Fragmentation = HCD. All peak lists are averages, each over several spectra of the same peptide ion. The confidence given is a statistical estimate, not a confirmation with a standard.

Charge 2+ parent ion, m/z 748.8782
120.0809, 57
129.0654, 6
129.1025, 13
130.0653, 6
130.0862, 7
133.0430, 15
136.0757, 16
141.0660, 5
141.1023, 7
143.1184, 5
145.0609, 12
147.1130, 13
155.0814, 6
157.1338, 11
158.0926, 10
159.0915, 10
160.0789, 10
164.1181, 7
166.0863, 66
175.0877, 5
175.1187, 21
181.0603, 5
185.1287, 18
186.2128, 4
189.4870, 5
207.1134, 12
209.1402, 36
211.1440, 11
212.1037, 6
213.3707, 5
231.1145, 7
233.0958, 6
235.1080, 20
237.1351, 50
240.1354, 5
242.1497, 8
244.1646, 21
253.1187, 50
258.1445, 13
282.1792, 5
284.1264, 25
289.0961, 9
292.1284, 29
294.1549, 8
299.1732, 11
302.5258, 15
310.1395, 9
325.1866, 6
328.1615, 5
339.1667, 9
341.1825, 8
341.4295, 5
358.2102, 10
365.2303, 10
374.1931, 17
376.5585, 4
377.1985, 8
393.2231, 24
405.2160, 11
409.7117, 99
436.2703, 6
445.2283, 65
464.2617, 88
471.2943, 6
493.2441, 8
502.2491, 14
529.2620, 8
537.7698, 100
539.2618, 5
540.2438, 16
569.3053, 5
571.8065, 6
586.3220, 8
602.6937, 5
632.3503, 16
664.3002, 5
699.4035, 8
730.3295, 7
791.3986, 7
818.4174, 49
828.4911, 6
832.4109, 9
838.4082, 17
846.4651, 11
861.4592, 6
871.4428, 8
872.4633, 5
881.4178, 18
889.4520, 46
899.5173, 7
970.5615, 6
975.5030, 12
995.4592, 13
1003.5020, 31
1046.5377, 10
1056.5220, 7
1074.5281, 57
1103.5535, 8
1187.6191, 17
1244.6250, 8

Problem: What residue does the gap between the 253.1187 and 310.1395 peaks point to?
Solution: The gap equals 57.0208 and corresponds to glycine (G), which has a residue mass of 57.0215.

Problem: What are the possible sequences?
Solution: HVGVAPADAANALGSF 99%

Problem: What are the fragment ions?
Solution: y1 166.0863 | y2 253.1187 | y3 310.1395 | b2 237.1351 | b3 294.1549 | b4 393.2231 | b5 464.2617 | b7 632.3503 | b8++ 374.1931 | b9 818.4174 | b9++ 409.7117 | b10 889.4520 | b10++ 445.2283 | b11 1003.5020 | b11++ 502.2491 | b12 1074.5281 | b12++ 537.7698 | b13 1187.6191 | b14 1244.6250 | y2-H2O 235.1080 | y3-H2O 292.1284 | y4-H2O 405.2160 | b10-H2O 871.4428 | b11-H2O++ 493.2441 | b12-H2O 1056.5220 | b12-NH3++ 529.2620 | a2 209.1402 | a4 365.2303 | a5 436.2703 | a10 861.4592 | a11 975.5030 | a12 1046.5377 | GS internal 145.0609 | AL-CO internal 157.1338 | AL internal 185.1287 | APA internal 240.1354 | ALG internal 242.1497 | LGS internal 258.1445 | PAD internal 284.1264 | NAL internal 299.1732 | GVAP internal 325.1866 | AANA internal 328.1615 | PADAAN internal 540.2438 | Imm-F 120.0809